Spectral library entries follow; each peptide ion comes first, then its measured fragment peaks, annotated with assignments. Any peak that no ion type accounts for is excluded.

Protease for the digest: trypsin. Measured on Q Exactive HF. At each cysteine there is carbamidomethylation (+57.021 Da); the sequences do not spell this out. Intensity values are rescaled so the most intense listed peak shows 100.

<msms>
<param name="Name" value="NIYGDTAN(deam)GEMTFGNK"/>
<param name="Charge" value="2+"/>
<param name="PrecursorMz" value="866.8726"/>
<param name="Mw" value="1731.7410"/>
<mz_values>120.081 129.102 130.086 136.075 147.112 200.138 228.134 318.179 391.198 465.249 697.333 883.388 998.425 1069.465 1170.506 1342.555 1505.639</mz_values>
<intensity_values>43 58 9 68 28 100 50 10 9 12 11 34 38 27 12 10 25</intensity_values>
<label>"imm(F)" "y1-H2O" "y1-NH3" "imm(Y)" "y1" "a2" "b2" "y3" "b3" "y4" "y6" "y8" "y9" "y10" "y11" "y13" "y14"</label>
</msms>
Match confidence: very strong, 99%